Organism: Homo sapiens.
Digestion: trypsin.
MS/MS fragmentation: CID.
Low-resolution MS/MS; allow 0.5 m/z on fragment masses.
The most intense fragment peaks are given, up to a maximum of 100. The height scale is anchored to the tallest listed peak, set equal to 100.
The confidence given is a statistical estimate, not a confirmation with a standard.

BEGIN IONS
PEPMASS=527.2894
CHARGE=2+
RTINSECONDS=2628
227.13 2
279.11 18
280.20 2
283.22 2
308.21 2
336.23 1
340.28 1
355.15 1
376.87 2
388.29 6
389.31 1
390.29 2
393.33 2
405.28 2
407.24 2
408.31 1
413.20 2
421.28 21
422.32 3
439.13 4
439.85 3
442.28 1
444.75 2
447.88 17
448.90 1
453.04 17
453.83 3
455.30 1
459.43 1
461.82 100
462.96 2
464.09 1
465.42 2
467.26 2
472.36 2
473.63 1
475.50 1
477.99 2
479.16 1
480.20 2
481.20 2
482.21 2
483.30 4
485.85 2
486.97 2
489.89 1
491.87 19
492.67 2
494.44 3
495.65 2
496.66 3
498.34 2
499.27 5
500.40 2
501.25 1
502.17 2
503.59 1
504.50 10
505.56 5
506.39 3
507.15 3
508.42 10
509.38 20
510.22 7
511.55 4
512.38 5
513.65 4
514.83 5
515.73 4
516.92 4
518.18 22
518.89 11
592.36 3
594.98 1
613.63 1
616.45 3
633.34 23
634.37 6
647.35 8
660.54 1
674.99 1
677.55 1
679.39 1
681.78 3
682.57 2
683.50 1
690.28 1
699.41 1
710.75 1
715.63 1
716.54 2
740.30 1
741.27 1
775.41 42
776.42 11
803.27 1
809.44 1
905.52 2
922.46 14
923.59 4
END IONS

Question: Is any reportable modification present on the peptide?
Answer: No modifications to list.

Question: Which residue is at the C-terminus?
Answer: Leucine or isoleucine, symbol L/I.

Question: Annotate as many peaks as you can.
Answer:
279.11	y2 +FL
407.24	y3 +Q
633.34	y5 +PE
421.28	b4
647.35	b6 +PE
775.41	b7 +Q
922.46	b8 +F
461.82	b8^2+ or y8-18^2+
422.32	b4 isotope
634.37	y5 isotope
776.42	b7 isotope
923.59	b8 isotope

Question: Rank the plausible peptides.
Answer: LHGLPEQFL (confidence 99%)